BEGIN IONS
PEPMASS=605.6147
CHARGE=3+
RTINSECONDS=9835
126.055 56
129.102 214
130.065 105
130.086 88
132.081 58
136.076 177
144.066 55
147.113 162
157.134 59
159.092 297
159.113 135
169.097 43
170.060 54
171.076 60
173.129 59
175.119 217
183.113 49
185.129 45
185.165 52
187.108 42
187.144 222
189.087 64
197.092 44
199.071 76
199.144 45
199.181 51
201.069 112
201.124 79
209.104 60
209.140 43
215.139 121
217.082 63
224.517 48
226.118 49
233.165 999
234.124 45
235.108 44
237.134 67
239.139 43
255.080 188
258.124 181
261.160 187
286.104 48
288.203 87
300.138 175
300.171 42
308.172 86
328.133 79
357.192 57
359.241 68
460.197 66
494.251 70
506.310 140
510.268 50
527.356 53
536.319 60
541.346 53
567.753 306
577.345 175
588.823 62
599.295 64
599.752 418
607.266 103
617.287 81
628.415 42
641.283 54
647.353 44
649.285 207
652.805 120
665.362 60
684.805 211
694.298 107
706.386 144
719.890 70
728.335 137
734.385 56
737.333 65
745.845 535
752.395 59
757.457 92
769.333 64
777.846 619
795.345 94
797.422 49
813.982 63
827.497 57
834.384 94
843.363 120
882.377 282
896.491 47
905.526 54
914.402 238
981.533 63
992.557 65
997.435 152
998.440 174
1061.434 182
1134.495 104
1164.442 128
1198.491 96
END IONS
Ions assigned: 599.30 is y4 | 728.34 is y5 | 843.36 is y6 | 914.40 is y7 | 1061.43 is y8 | 1198.49 is y9 | 599.75 is y9^2+ | 649.29 is y10^2+ | 684.81 is y11^2+ | 777.85 is y12^2+ | 834.38 is y13^2+ | 261.16 is b2 | 997.44 is y8-64 | 1134.50 is y9-64 | 567.75 is y9-64^2+ | 617.29 is y10-64^2+ | 652.81 is y11-64^2+ | 745.85 is y12-64^2+ | 769.33 is y12-17^2+ | 233.17 is a2 | 308.17 is int AVH | 357.19 is int WAV | 494.25 is int WAVH | 136.08 is immonium Y | 159.09 is immonium W | 998.44 is y8-64 M+1
Match: FLWAVHM[Oxidation]ADENYRF
Posterior probability: 0.99
Theoretical neutral mass: 1813.8246 Da
Precursor neutral mass: 1813.822 Da
Order not fixed by the main ion series: N11-F14

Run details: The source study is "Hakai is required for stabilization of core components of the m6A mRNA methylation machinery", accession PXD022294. Taxonomy: Drosophila melanogaster. Recorded for this sample: strain: S2R+; material: cells; genotype: control knockdown (lacZ dsRNA). Peptides were generated by digestion with trypsin. Acquired on Q Exactive Plus with HCD.